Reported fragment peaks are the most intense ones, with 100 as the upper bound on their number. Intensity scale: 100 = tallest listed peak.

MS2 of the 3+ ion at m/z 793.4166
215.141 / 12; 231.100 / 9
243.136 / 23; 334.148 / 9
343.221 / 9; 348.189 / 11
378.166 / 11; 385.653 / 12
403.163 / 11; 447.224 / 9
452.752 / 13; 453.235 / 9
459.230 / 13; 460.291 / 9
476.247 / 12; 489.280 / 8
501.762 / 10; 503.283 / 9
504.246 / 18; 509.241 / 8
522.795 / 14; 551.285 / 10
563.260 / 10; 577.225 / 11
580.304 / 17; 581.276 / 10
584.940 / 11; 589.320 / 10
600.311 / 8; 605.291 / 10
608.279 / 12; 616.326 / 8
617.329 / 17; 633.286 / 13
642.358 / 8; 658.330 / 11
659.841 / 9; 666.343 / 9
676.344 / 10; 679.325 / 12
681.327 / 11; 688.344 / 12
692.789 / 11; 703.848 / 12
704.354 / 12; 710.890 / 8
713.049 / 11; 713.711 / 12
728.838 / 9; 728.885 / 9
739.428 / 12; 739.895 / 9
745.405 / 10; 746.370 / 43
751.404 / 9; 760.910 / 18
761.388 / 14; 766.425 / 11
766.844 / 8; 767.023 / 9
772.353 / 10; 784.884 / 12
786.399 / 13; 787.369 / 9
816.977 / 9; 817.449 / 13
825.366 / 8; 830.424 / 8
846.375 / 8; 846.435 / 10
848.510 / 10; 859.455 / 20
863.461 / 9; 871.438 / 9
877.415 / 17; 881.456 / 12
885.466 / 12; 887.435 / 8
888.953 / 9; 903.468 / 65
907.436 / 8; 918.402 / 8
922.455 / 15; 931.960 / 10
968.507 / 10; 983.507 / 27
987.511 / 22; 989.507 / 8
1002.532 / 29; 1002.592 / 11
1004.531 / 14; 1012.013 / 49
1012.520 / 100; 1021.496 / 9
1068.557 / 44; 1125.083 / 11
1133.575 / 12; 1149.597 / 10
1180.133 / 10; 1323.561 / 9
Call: IEIGGFEILEGAFVGSYVHVNK
Conf.: 0.99
Modified residues: none; Monoisotopic mass: 2377.2318 Da; Bonds covered: 11 of 21
What each peak is: 215.141 (a2), 243.136 (b2), 447.224 (int GFEI), 501.762 (y9++), 503.283 (int FEIL), 617.329 (b6), 703.848 (y13++), 704.354 (y13++ 13C), 746.370 (b7), 751.404 (y14-H2O++), 846.435 (y7), 859.455 (b8), 881.456 (y16++), 885.466 (y8-H2O), 903.468 (y8), 983.507 (y18++), 1002.532 (y9), 1012.013 (y19++), 1012.520 (y19++ 13C), 1068.557 (y20++), 1149.597 (y10)

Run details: Organism of origin: Flavobacterium sp. F52. Sample conditions: strain: DSM2064 (UW101); material: whole cells; medium: minimal A medium with xyloglucan. The peptides result from digestion with trypsin. Spectra were acquired on Orbitrap Fusion.